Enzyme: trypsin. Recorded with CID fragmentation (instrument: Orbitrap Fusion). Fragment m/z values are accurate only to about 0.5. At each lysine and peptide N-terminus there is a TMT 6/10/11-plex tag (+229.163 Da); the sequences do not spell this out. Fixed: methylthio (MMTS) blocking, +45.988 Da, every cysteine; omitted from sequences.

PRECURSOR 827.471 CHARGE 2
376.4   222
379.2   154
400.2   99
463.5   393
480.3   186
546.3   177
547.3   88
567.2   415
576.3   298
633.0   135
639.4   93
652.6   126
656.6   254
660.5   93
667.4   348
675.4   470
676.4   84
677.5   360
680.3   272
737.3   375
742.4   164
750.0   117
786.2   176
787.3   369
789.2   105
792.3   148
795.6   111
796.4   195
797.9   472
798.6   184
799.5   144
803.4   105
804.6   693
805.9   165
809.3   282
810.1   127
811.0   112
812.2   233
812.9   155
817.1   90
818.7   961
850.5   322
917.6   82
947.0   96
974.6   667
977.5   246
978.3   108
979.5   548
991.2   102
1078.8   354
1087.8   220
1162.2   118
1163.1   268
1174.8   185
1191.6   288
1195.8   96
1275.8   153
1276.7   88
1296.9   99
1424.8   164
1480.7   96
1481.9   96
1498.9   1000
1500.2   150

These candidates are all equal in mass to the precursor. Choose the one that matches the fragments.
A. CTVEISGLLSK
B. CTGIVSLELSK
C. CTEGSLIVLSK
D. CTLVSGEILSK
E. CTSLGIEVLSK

E - CTSLGIEVLSK.

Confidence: 0.99
Annotation:
y1	376.4
b1	379.2
y2	463.5
b2	480.3
b3	567.2
y3	576.3
y4	675.4
y4 isotope	676.4
b4	680.3
b5	737.3
y5	804.6
precursor-H2O^2	818.7
b6	850.5
y6	917.6
y7	974.6
b7	979.5
b8	1078.8
y8	1087.8
y9	1174.8
b9	1191.6
y10	1275.8
y10 isotope	1276.7